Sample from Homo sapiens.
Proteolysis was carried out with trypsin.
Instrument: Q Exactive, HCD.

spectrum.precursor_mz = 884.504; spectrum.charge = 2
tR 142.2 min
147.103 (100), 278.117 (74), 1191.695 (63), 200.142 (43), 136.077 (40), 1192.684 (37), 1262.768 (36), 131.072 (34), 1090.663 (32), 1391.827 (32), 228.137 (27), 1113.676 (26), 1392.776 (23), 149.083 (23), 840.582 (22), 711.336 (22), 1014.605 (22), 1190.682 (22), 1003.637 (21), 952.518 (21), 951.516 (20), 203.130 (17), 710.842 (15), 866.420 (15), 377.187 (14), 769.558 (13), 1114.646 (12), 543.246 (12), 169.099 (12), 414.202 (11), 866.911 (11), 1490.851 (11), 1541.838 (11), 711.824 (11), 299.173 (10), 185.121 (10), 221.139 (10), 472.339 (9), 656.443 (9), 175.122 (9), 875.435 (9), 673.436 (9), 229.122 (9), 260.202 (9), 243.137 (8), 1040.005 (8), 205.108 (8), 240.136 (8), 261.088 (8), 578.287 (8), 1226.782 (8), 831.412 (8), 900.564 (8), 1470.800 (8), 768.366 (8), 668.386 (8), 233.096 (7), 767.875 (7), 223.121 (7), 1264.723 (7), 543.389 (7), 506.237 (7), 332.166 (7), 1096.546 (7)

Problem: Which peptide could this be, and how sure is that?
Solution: YNVEATSYALLALLAR 0.90

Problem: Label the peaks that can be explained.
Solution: 136.08 -> Imm-Y, 175.12 -> y1, 261.09 -> b2-17, 278.12 -> b2, 377.19 -> b3, 414.20 -> int. NVEA, 506.24 -> b4, 656.44 -> y6, 840.58 -> y8, 1003.64 -> y9, 1090.66 -> y10, 1191.70 -> y11, 1262.77 -> y12, 1391.83 -> y13, 1490.85 -> y14

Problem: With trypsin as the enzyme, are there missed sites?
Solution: No, none.

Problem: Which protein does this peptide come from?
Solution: Complement C3 (C3, Q2UVX4, Bos taurus), residues 1227 to 1242.

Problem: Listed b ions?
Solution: b2, b3 and b4.

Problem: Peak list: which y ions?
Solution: y1, y6, y8, y9, y10, y11, y12, y13 and y14.